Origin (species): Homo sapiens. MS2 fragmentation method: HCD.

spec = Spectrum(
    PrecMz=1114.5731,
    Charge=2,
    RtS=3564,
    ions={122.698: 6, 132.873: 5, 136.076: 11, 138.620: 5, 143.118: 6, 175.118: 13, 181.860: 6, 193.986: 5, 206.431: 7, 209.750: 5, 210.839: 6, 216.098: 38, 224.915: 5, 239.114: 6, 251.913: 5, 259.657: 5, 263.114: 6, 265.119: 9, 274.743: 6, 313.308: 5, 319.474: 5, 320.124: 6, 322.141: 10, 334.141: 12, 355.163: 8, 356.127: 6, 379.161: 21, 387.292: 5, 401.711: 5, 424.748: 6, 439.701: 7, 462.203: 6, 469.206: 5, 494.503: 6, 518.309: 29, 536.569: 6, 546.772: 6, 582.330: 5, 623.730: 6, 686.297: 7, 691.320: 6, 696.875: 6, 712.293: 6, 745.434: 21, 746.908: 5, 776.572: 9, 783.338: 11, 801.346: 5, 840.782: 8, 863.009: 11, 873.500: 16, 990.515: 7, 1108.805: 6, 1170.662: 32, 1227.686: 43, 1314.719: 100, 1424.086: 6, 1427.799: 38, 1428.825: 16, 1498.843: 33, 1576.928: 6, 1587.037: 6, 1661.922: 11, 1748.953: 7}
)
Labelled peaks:
immonium Y	136.076
y(1)	175.118
b(2)	216.098
internal YT	265.119
internal SYA	322.141
b(3)	379.161
b(4)-H2O	462.203
y(4)	518.309
b(6)-H2O	712.293
y(7)	745.434
b(7)-H2O	783.338
b(7)	801.346
y(8)	873.500
y(11)	1170.662
y(12)	1227.686
y(13)	1314.719
y(14)	1427.799
y(15)	1498.843
y(16)	1661.922
y(17)	1748.953
Shortlist: {"SQYTSYAISGPTVQGGLPVFR": 0.99}
PTMs: none | Chemical formula: C101H154N26O31 | Theoretical neutral mass: 2227.1273 Da | Cleavages seen: 13 of 20 | Taxon: Homo sapiens | Neutral mass: 2227.132 Da | Order not shown by the fragments: S1-Q2, P11-V13, G15-L17, P18-F20